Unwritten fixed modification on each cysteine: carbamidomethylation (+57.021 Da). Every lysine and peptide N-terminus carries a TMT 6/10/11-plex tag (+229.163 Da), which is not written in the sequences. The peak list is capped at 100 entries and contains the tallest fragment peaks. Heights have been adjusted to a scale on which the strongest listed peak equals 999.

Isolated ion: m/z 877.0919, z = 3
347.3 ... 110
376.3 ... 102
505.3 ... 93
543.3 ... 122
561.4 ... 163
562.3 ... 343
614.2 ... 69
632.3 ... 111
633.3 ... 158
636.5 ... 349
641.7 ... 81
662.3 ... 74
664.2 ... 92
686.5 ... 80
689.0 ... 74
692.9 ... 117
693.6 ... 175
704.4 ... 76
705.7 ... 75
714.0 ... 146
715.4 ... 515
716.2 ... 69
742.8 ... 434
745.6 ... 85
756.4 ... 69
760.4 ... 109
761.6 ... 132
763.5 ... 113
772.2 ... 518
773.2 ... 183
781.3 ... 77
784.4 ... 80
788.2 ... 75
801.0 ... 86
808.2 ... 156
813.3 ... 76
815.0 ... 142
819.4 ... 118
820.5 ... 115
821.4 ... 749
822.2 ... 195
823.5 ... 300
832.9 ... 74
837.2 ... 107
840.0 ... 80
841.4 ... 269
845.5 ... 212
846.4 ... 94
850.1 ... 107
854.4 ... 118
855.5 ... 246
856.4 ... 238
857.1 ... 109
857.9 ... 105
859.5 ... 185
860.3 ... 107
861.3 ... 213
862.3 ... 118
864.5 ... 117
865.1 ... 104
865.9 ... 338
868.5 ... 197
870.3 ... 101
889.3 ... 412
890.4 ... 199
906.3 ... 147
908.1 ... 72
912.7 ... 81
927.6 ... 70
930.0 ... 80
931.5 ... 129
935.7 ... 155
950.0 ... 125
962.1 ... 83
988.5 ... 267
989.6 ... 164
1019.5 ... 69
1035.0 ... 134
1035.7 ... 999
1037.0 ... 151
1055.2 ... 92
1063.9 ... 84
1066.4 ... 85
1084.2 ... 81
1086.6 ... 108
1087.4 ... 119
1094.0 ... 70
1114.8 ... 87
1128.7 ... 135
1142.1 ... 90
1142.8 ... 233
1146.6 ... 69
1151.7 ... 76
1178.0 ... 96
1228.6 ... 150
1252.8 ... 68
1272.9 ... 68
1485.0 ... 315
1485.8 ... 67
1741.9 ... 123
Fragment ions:
347.3 y3
704.4 y6
715.4 b10^2
760.4 b5
772.2 b11^2
821.4 b12^2
889.3 y8
890.4 y8 iso1
935.7 y16^2
988.5 y9
989.6 y9 iso1
1142.1 b18^2
1151.7 b8
1178.0 b19^2
Leading candidate: EAQMANYNMM[Oxidation]LVVGQEEVATR (confidence 75%); else EAQMANYNM[Oxidation]MLVVGQEEVATR (confidence 15%)
The fragments leave the site open.
Organism: Paratrimastix pyriformis

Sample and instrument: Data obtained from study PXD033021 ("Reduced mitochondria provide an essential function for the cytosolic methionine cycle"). Organism: Paratrimastix pyriformis. Digestion enzyme: trypsin. Spectra were acquired by CID fragmentation; the instrument was Orbitrap Fusion. Fragment tolerance: 0.5 m/z.